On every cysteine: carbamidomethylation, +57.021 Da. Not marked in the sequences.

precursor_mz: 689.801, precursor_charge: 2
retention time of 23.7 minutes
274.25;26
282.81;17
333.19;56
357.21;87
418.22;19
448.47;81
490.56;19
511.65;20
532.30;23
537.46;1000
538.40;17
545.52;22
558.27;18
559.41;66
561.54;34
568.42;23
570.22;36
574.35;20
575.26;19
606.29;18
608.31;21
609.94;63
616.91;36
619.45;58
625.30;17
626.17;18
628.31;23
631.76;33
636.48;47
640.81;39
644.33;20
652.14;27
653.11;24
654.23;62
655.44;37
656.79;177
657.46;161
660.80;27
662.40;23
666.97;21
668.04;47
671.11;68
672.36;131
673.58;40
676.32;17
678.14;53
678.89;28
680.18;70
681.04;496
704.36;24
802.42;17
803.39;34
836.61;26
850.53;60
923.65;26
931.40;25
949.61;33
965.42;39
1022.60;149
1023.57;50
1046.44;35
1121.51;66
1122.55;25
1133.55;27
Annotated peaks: {"y3": 333.19, "b3": 357.21, "y4": 448.47, "y5-H2O": 559.41, "y11++": 609.94, "y6-H2O": 672.36, "prec-H2O++": 681.04, "b7": 802.42, "y7": 850.53, "b8": 931.40, "y8": 965.42, "y9": 1022.60, "y9 13C": 1023.57, "b9": 1046.44, "y10": 1121.51, "y10 13C": 1122.55, "b10": 1133.55}
Peptide call: CPVGDCLEN[Deamidated]SVK
Chance of being right: 0.99
PTMs: deamidation on N9 | Molecular formula: C55H91N15O22S2 | Calculated mass: 1377.5905 Da | Intensity explained: 36% | Bond coverage: 9 of 11 | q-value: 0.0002 | From protein: OsmC family protein (B2M23_19670, A0AAC9QXY7) | Position in protein: 127-138 | Species: Eubacterium limosum | Observed mass: 1377.587 Da

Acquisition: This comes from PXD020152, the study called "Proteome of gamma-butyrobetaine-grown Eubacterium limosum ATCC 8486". The sample was taken from Eubacterium limosum. The sample: strain: ATCC 8486; genome: CP019962.1; material: cells; treatment: gamma-butyrobetaine as growth substrate; dose: 50 mM; medium: defined anaerobic low salt medium. Digestion: trypsin. MS instrument: Orbitrap Fusion. Fragments were measured at unit resolution, so match them within 0.5 m/z.